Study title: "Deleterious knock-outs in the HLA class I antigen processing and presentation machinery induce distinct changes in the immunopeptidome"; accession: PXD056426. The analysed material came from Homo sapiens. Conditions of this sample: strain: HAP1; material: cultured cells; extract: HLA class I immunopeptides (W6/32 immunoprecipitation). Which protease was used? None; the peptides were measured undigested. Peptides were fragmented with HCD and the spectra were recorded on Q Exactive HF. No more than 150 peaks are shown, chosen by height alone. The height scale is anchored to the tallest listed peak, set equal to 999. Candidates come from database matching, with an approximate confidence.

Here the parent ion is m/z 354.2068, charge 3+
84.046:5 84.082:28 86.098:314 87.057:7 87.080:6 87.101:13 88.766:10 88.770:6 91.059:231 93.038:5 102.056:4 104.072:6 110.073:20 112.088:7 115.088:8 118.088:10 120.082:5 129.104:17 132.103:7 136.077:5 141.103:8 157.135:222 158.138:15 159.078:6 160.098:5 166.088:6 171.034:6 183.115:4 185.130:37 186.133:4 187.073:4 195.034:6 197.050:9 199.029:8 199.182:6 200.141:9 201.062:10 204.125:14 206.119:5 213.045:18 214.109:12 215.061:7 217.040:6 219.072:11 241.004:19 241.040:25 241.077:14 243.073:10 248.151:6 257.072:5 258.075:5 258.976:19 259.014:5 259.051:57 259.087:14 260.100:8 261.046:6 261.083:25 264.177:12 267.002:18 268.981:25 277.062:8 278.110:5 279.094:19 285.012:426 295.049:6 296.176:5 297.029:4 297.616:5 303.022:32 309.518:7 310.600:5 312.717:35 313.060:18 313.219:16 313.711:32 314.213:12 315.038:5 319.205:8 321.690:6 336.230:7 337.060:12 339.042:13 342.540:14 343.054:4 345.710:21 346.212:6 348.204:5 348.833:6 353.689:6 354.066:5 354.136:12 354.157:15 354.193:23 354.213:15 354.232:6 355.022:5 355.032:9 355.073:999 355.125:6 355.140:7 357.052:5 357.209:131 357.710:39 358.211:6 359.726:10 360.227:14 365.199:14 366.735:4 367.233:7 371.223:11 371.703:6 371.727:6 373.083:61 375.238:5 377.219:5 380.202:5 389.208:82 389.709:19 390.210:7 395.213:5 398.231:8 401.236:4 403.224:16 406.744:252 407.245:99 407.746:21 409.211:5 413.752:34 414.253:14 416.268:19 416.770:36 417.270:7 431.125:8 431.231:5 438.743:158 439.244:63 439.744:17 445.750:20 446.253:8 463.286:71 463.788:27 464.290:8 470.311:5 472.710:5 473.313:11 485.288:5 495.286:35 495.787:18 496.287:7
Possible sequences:
* ALADRM[Oxidation]LRV | 98%
Modified residues: oxidation on M6
Molecular formula: C44H81N15O13S
Cleavages seen: 5 of 8
From protein: Cyclin-O (CCNO, P22674)
Neutral mass: 1059.599 Da
Order taken from the database: R5-R8
Annotated peaks: 86.098 = imm. L/I; 87.101 = imm. L/I isotope; 112.088 = imm. R-NH3; 118.088 = y1; 157.135 = a2; 158.138 = a2 isotope; 185.130 = b2; 186.133 = b2 isotope; 313.711 = y5-CH4SO^2+; 314.213 = y5-CH4SO^2+ isotope; 345.710 = y5^2+; 346.212 = y5^2+ isotope; 348.204 = p-H2O^3+; 371.223 = y6-CH4SO^2+; 371.727 = y6-CH4SO^2+ isotope; 403.224 = y6^2+; 406.744 = y7-CH4SO^2+; 407.245 = y7-CH4SO^2+ isotope; 407.746 = y7-CH4SO^2+ 2nd isotope; 438.743 = y7^2+; 439.244 = y7^2+ isotope; 439.744 = y7^2+ 2nd isotope; 463.286 = y8-CH4SO^2+; 463.788 = y8-CH4SO^2+ isotope; 464.290 = y8-CH4SO^2+ 2nd isotope; 470.311 = y4-CH4SO; 495.286 = y8^2+; 495.787 = y8^2+ isotope; 496.287 = y8^2+ 2nd isotope